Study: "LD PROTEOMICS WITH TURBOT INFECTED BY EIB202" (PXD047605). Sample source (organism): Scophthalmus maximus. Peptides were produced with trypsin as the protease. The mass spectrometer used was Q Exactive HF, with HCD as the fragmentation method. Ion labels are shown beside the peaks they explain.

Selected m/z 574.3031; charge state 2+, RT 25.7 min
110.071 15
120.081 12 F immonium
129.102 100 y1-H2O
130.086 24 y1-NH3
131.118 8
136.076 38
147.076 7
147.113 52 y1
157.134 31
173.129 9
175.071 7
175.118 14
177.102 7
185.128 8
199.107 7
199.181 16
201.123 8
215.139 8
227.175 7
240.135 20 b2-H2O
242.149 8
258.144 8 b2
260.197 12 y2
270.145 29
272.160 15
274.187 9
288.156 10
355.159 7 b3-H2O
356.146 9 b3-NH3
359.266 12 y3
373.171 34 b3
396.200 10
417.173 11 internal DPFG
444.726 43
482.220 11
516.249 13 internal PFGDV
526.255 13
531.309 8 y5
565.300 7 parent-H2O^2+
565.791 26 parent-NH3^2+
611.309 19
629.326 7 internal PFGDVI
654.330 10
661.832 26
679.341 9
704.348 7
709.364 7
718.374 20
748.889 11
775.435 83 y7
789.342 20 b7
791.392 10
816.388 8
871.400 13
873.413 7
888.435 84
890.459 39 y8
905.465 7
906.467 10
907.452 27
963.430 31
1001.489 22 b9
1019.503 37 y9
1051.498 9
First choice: KEDPFGDVIK
Probability: 0.99
Next best: none found
Monoisotopic mass: 1146.5921 Da | Intensity explained: 46% | Cleavages seen: 7 of 9 | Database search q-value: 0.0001 | Order not shown by the fragments: P4-F5, G6-D7